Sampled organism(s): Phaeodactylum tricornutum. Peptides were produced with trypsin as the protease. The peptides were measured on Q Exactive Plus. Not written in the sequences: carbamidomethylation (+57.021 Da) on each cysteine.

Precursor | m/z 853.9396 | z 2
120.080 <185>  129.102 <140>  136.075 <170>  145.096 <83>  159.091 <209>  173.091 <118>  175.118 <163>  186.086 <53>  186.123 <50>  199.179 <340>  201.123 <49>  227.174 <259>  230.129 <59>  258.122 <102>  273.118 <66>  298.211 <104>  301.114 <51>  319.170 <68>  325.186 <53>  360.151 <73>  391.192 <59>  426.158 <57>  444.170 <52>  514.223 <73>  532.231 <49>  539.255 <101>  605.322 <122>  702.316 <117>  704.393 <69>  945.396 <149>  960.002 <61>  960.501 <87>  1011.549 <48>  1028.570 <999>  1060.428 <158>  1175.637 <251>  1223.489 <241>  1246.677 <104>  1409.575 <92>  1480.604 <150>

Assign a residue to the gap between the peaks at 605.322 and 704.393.
Spacing 99.071 -> valine (V), residue mass 99.068.

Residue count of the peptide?
The peptide has 16 residues.

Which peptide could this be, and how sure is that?
TASSNAFPNLVTLSER - almost certain, 99%

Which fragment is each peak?
F immonium 120.08
a2 145.10
b2 173.09
y1 175.12
int(NA) 186.09
int(VT) 201.12
int(SNA) 273.12
int(PNL) 325.19
int(ASSN) 360.15
y3 391.19
b5-NH3 444.17
b6-H2O 514.22
b6 532.23
y5 605.32
y6 704.39
y9-NH3 1011.55
y9 1028.57
y10 1175.64
y11 1246.68

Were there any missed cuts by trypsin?
There are none.